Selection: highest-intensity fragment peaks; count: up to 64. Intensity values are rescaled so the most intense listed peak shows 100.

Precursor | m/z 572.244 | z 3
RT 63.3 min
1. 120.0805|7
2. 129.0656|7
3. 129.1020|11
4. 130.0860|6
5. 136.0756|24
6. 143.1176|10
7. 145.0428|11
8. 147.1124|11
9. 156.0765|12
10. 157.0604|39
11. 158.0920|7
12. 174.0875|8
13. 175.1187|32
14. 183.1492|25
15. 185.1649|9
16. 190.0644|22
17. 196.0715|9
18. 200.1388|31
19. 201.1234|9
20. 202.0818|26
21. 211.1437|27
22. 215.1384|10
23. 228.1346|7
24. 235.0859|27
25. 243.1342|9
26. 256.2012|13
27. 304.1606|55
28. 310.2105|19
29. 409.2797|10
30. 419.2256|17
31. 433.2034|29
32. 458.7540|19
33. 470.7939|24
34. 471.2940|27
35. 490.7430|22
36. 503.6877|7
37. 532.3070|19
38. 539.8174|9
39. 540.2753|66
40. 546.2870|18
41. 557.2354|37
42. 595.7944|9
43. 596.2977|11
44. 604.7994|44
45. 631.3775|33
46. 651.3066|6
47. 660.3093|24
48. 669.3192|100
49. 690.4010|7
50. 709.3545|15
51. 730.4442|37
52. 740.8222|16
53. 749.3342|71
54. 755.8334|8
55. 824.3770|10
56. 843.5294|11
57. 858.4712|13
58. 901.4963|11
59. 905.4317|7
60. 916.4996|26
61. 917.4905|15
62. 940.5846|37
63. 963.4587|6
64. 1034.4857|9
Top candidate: (cam)-C(cam)C(cam)EEVRDYIEER, 90%
Modified residues: carbamidomethylation on the N-terminus, carbamidomethylation on C1 and carbamidomethylation on C2
Calculated mass: 1713.7087 Da
Bond coverage: 11 of 11
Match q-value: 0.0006
From protein: Guanine nucleotide-binding protein G(T) subunit gamma-T1 (Gngt1, Q61012)
Organism: Mus musculus
Observed mass: 1713.710 Da
Peaks accounted for: 136.0756 immonium Y, 158.0920 y1-NH3, 175.1187 y1, 190.0644 a1, 215.1384 int. IE-CO, 243.1342 int. IE, 304.1606 y2, 433.2034 y3, 490.7430 y7^2+, 503.6877 b7^2+, 540.2753 y8^2+, 546.2870 y4, 595.7944 y9-H2O^2+, 596.2977 y9-H2O^2+ isotope, 604.7994 y9^2+, 660.3093 y10-H2O^2+, 669.3192 y10^2+, 709.3545 y5, 740.8222 y11-NH3^2+, 749.3342 y11^2+, 824.3770 y6, 963.4587 y7-NH3

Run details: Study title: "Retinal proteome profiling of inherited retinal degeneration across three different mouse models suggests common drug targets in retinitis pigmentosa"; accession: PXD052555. Derived from Mus musculus. Experimental condition: material: retina; genotype: wild type; health: healthy; time: postnatal day 38; setting: dark rearing to postnatal day 28, then cyclic light rearing for 9 days; sex: female. Enzyme used for proteolysis: trypsin. Which instrument and fragmentation? Q Exactive and HCD.